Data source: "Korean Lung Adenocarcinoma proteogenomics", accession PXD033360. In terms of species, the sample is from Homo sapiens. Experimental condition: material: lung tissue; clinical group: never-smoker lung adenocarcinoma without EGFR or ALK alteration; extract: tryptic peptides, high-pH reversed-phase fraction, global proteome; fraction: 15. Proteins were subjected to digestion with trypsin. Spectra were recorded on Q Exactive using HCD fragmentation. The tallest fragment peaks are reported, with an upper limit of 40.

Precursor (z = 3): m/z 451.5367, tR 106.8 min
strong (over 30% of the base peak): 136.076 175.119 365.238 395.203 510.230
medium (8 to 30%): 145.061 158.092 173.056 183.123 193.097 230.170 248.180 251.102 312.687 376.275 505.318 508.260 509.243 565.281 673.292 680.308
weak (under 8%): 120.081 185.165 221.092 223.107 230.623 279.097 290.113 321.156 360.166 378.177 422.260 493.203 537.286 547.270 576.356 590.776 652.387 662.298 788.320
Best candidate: [TMT6plex]-DGYDYDGYR (confidence 0.99)
Modifications: a TMT 6/10/11-plex tag on the N-terminus | Elemental formula: C57[13C]4H82N13[15N]O21 | Calculated mass: 1351.5883 Da | Precursor mass error: -0.1 ppm | Matched intensity: 64% | Cleavages seen: 5 of 8 | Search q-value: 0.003 | Source protein: Serine/arginine-rich splicing factor 1 (SRSF1, Q07955) | Location: 75-83 | Stretches of unproven order: D1-Y3, G7-Y8
Marked peaks: 136.076 = imm. Y | 145.061 = int(DG-CO) | 158.092 = y1-NH3+ | 173.056 = int(DG) | 175.119 = y1+ | 193.097 = int(GY-CO) | 221.092 = int(GY) | 230.170 = cleaved tag | 251.102 = int(YD-CO) | 279.097 = int(YD) | 321.156 = y2-NH3+ | 378.177 = y3-NH3+ | 395.203 = y3+ | 493.203 = y4-NH3+ | 510.230 = y4+ | 537.286 = a3+ | 547.270 = b3-H2O+ | 565.281 = b3+ | 662.298 = b4-H2O+ | 673.292 = y5+ | 680.308 = b4+ | 788.320 = y6+